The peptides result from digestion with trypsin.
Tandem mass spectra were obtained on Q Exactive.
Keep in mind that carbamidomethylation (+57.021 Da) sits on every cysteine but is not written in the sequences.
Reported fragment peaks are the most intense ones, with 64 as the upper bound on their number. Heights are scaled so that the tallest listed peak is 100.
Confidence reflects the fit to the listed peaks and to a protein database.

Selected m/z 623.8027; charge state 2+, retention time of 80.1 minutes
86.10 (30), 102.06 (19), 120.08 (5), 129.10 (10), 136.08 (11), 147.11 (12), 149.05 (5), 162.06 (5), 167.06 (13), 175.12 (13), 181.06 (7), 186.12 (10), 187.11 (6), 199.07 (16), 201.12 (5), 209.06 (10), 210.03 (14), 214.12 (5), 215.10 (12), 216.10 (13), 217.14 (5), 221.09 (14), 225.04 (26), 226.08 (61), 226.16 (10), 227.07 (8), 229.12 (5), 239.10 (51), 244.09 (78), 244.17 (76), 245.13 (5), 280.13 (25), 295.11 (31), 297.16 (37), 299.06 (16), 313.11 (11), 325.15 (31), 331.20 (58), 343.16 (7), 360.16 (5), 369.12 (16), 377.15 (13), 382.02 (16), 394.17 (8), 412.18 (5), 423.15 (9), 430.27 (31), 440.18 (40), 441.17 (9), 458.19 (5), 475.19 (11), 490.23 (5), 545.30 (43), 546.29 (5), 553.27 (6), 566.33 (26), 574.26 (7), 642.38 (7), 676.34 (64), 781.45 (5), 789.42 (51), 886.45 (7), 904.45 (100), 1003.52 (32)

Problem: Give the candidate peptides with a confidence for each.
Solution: ENVDLMDVSPK
Reliability: 0.99

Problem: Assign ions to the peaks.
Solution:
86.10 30 imm. L/I
102.06 19 a1
120.08 5 ?
129.10 10 y1-H2O
136.08 11 ?
147.11 12 y1
149.05 5 ?
162.06 5 ?
167.06 13 ?
175.12 13 ?
181.06 7 ?
186.12 10 NV-CO internal
187.11 6 VS internal
199.07 16 ?
201.12 5 DL-CO internal
209.06 10 ?
210.03 14 ?
214.12 5 NV internal
215.10 12 VD internal
216.10 13 a2
217.14 5 LM-CO internal
221.09 14 ?
225.04 26 ?
226.08 61 b2-H2O
226.16 10 y2-H2O
227.07 8 b2-NH3
229.12 5 DL internal
239.10 51 ?
244.09 78 b2
244.17 76 y2
245.13 5 LM internal
280.13 25 ?
295.11 31 ?
297.16 37 ?
299.06 16 ?
313.11 11 ?
325.15 31 b3-H2O
331.20 58 y3
343.16 7 b3
360.16 5 DLM internal
369.12 16 ?
377.15 13 ?
382.02 16 ?
394.17 8 ?
412.18 5 ?
423.15 9 ?
430.27 31 y4
440.18 40 b4-H2O
441.17 9 b4-NH3
458.19 5 b4
475.19 11 DLMD internal
490.23 5 ?
545.30 43 y5
546.29 5 ?
553.27 6 b5-H2O
566.33 26 ?
574.26 7 ?
642.38 7 ?
676.34 64 y6
781.45 5 ?
789.42 51 y7
886.45 7 y8-H2O
904.45 100 y8
1003.52 32 y9

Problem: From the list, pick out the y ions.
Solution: y1, y2, y3, y4, y5, y6, y7, y8 and y9.

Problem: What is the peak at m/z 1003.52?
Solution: Identity of m/z 1003.52: y9 - the last 9 residues (VDLMDVSPK), charge 1+.

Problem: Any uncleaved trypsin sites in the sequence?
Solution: None.

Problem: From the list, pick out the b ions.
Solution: b2, b3 and b4.